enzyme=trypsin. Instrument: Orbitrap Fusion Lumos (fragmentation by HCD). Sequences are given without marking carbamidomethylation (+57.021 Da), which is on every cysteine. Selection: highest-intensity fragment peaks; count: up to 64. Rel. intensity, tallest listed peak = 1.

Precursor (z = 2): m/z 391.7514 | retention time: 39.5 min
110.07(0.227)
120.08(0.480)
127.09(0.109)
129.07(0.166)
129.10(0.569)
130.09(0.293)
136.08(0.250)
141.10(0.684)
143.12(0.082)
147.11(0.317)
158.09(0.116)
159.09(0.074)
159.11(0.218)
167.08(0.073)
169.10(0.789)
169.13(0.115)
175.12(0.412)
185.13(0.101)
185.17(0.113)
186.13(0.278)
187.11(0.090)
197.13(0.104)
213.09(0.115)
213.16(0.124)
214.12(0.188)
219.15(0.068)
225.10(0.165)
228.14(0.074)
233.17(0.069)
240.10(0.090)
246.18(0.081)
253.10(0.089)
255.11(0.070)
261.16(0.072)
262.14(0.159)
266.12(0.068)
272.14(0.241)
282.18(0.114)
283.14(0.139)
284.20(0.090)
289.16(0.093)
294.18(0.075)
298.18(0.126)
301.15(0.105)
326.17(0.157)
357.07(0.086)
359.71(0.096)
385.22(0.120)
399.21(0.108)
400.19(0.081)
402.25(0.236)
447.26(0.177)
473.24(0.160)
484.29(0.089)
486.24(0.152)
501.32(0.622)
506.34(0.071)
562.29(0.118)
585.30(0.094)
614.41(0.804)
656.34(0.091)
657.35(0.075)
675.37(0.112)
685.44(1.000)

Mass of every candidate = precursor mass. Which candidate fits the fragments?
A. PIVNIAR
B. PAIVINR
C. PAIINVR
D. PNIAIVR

Select B (PAIVINR).

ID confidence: 99%
Ion assignments: {"a2": 141.10, "y1-NH3": 158.09, "b2": 169.10, "y1": 175.12, "internal AI": 185.13, "internal IV-CO": 185.17, "internal IV": 213.16, "internal IN": 228.14, "y2-NH3": 272.14, "b3": 282.18, "internal AIV": 284.20, "y2": 289.16, "y3-NH3": 385.22, "y3": 402.25, "y4-NH3": 484.29, "y4": 501.32, "y5": 614.41, "y6": 685.44}